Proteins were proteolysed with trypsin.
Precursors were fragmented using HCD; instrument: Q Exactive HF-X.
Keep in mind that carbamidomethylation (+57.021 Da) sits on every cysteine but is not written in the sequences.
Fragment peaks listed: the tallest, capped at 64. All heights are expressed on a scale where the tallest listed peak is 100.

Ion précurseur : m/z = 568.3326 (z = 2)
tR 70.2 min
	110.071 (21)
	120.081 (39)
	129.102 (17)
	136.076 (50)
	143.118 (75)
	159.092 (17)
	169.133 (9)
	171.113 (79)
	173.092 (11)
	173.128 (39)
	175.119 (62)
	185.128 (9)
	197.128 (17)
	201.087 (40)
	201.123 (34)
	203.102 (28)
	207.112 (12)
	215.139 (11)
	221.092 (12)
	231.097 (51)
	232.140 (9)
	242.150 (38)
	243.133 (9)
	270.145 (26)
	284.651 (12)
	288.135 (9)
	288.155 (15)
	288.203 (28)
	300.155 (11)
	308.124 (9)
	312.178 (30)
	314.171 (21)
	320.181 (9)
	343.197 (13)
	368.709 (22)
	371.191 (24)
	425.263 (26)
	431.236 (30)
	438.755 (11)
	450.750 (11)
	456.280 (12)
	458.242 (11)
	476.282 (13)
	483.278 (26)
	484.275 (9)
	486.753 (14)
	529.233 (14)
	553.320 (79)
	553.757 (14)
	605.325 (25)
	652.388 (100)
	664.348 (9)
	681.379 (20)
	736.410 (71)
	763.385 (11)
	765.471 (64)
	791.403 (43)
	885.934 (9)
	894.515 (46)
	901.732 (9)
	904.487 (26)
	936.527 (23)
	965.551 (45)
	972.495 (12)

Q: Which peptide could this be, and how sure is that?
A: GLAELVQLHR (99%)

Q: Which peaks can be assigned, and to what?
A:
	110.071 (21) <immonium H>
	120.081 (39) <?>
	129.102 (17) <?>
	136.076 (50) <?>
	143.118 (75) <a2>
	159.092 (17) <?>
	169.133 (9) <?>
	171.113 (79) <b2>
	173.092 (11) <int AE-CO>
	173.128 (39) <?>
	175.119 (62) <y1>
	185.128 (9) <int LA>
	197.128 (17) <?>
	201.087 (40) <int AE>
	201.123 (34) <?>
	203.102 (28) <?>
	207.112 (12) <?>
	215.139 (11) <int EL-CO>
	221.092 (12) <?>
	231.097 (51) <?>
	232.140 (9) <?>
	242.150 (38) <b3>
	243.133 (9) <int EL>
	270.145 (26) <?>
	284.651 (12) <?>
	288.135 (9) <?>
	288.155 (15) <?>
	288.203 (28) <?>
	300.155 (11) <?>
	308.124 (9) <?>
	312.178 (30) <y2>
	314.171 (21) <int LAE>
	320.181 (9) <?>
	343.197 (13) <a4>
	368.709 (22) <?>
	371.191 (24) <b4>
	425.263 (26) <y3>
	431.236 (30) <?>
	438.755 (11) <y7-H2O^2+>
	450.750 (11) <?>
	456.280 (12) <a5>
	458.242 (11) <?>
	476.282 (13) <?>
	483.278 (26) <y8^2+>
	484.275 (9) <b5>
	486.753 (14) <?>
	529.233 (14) <?>
	553.320 (79) <y4>
	553.757 (14) <?>
	605.325 (25) <?>
	652.388 (100) <y5>
	664.348 (9) <?>
	681.379 (20) <?>
	736.410 (71) <?>
	763.385 (11) <?>
	765.471 (64) <y6>
	791.403 (43) <?>
	885.934 (9) <?>
	894.515 (46) <y7>
	901.732 (9) <?>
	904.487 (26) <?>
	936.527 (23) <?>
	965.551 (45) <y8>
	972.495 (12) <?>